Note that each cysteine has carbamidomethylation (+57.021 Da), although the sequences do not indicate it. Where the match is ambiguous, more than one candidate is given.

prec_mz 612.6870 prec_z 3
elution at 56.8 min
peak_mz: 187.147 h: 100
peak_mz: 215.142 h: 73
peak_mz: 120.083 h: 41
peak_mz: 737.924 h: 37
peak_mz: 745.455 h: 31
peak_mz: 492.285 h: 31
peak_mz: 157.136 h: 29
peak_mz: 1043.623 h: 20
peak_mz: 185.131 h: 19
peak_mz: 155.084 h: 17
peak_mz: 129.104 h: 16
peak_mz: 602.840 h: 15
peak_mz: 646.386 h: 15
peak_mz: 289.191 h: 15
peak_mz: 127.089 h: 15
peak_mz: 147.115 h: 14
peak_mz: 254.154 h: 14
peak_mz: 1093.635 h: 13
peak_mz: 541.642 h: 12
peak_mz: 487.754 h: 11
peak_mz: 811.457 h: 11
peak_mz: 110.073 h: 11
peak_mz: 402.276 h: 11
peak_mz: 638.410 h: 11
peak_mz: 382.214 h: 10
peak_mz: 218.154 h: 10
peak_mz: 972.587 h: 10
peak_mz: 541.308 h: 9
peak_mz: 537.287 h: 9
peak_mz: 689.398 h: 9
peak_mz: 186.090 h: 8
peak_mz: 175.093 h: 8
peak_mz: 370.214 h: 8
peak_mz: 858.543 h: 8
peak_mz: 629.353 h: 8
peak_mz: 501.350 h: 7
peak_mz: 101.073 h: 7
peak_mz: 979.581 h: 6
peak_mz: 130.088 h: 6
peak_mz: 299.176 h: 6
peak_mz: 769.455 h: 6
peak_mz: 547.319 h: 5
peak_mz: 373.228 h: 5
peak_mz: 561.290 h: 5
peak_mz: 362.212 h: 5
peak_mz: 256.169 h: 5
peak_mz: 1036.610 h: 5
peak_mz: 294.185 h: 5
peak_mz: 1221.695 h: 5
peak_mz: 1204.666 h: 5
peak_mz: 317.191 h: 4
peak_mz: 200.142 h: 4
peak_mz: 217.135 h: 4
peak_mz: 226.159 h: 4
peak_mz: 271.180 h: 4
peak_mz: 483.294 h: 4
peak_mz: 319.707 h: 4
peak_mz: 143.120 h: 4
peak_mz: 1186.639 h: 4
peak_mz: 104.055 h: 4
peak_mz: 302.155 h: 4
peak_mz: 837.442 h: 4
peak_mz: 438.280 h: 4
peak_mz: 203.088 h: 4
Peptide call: TLFPGVQGGPLMHVIAAK
Posterior probability: 0.99
Also possible: none close
Modified residues: none | Precursor error: +14.4 ppm | Protein match: Serine hydroxymethyltransferase (glyA, A0A1D2KDI9) | Taxon: Brochothrix thermosphacta | Neutral mass: 1835.039 Da | Order taken from the database: T1-L2, G5-V6, P10-L11
Assigned peaks: y1 147.115, y2 218.154, y3 289.191, y4 402.276, y5 501.350, y6 638.410, y6 2+ 319.707, y7 769.455, y9 979.581, y10 1036.610, y11 1093.635, y11 2+ 547.319, y12 1221.695, y14 2+ 689.398, y15 2+ 737.924, y15 3+ 492.285, y16 2+ 811.457, y16 3+ 541.308, b2 215.142, b3 362.212, y1-H2O 129.104, y1-NH3 130.088, y2-H2O 200.142, y3-H2O 271.180, y12-NH3 1204.666, y12-NH3 2+ 602.840, a2 187.147, int. PG-CO 127.089, int. PG 155.084, int. IA-CO 157.136, int. IA 185.131, int. QG 186.090, int. PGV 254.154, int. IAA 256.169, int. FPG 302.155, int. PGVQ 382.214, immonium Q 101.073, immonium M 104.055, immonium H 110.073, immonium F 120.083, y16 3+ M+1 541.642

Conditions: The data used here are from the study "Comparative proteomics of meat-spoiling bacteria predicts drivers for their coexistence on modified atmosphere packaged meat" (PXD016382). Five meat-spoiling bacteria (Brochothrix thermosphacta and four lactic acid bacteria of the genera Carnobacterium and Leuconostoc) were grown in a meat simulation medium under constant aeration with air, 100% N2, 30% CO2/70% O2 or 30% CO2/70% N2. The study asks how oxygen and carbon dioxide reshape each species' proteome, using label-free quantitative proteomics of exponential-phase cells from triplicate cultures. Sample conditions: material: bacterial cells; medium: meat simulation medium; time: exponential growth phase. The digesting enzyme was trypsin. Spectra were recorded on Q Exactive HF-X using HCD fragmentation.